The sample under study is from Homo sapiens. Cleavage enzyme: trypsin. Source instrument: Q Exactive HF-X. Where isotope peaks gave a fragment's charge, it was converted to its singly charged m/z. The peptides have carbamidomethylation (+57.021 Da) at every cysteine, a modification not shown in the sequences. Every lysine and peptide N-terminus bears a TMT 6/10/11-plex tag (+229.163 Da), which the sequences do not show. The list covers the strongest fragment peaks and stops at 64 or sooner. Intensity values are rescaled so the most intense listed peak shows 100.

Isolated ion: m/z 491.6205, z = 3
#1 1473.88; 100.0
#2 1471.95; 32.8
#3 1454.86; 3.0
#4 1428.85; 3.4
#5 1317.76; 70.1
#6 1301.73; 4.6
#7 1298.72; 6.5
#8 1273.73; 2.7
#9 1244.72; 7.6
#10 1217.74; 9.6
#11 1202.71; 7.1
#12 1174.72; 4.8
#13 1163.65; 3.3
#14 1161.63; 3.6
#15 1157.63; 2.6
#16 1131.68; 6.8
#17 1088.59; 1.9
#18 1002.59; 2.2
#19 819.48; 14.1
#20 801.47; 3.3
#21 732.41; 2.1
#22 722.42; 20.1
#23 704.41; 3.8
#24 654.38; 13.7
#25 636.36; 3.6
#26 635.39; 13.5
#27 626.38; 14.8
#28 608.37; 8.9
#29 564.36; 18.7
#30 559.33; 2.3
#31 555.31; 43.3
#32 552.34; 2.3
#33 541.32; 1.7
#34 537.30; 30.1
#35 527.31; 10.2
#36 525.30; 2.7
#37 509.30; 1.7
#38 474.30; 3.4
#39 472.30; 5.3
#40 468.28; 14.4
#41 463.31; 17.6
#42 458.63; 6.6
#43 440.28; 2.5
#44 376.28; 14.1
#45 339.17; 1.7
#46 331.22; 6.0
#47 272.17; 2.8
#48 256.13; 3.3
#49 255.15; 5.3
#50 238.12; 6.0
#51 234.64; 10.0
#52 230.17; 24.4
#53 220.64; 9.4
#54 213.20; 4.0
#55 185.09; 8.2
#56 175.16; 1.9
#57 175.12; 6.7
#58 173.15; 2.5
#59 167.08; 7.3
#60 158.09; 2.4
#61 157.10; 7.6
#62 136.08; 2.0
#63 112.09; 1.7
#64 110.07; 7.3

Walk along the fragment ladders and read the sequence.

Converting the precursor at m/z 491.6205 (3+) to neutral mass gives 1471.840 Da.

Take water plus a proton (19.018) as the start and read the y series from the C-terminus:
y1 376.28: +357.26 = K(+229.16)
y2 463.31: +87.03 = S
y3 564.36: +101.05 = T
y4 635.39: +71.03 = A
y5 722.42: +87.03 = S
y6 819.48: +97.06 = P
Gap from the last y ion to MH+: 653.37 = a gap (residues unknown)

The b series is read from the N-terminus and starts from a proton (1.007):
b1 331.22: +330.21 = T with the terminal +229.16
b2 468.28: +137.06 = H
b3 555.31: +87.03 = S
b4 654.38: +99.07 = V

Result: THSVPSATSK, 1471.840 Da (calculated).

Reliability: 99%
Identified fragments:
ion	m/z
immonium H	110.07
whole tag	230.17
b2 2+	234.64
internal PSA-H2O	238.12
internal PSA	256.13
b1	331.22
y1	376.28
a2	440.28
y2	463.31
b2	468.28
a3	527.31
b3-H2O	537.30
b3	555.31
y3	564.36
a4	626.38
y4	635.39
b4-H2O	636.36
b4	654.38
y5-H2O	704.41
y5	722.42
y6-H2O	801.47
y6	819.48